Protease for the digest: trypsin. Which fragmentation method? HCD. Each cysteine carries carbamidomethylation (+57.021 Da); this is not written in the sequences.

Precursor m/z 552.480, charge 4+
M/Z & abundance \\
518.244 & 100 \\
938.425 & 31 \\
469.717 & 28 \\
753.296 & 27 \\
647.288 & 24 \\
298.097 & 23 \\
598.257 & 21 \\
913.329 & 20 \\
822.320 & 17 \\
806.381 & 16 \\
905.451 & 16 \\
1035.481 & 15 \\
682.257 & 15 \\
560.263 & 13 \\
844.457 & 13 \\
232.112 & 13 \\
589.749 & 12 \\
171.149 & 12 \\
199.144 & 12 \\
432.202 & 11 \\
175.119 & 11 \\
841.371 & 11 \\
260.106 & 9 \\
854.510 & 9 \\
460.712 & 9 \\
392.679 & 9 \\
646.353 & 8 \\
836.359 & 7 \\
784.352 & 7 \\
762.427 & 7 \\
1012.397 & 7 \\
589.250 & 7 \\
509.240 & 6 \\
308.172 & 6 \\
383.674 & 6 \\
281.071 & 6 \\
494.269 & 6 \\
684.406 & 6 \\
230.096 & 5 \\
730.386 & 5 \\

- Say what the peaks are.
    175.12 y1 +R
  432.20 y3 +PC
  560.26 y5 +GA
  647.29 y6 +S
  784.35 y7 +H
  392.68 y7(2+)
  841.37 y8 +G
  938.43 y9 +P
  469.72 y9(2+)
  1035.48 y10 +P
  518.24 y10(2+)
  598.26 y11(2+) +C
  298.10 b2 +CH
  682.26 b6
  753.30 b7 +A
  913.33 b8 +C
  1012.40 b9 +V
  383.67 y7-H2O(2+)
  460.71 y9-H2O(2+)
  509.24 y10-H2O(2+)
  589.25 y11-H2O(2+)
  589.75 y11-NH3(2+)
  232.11 internal CV-CO
  260.11 internal CV

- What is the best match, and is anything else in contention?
  CHPETGACVCPPGHSGAPCR (high)

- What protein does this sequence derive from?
  Platelet endothelial aggregation receptor 1 (PEAR1, Q5VY43), residues 716 to 735.

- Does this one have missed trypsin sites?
  None present.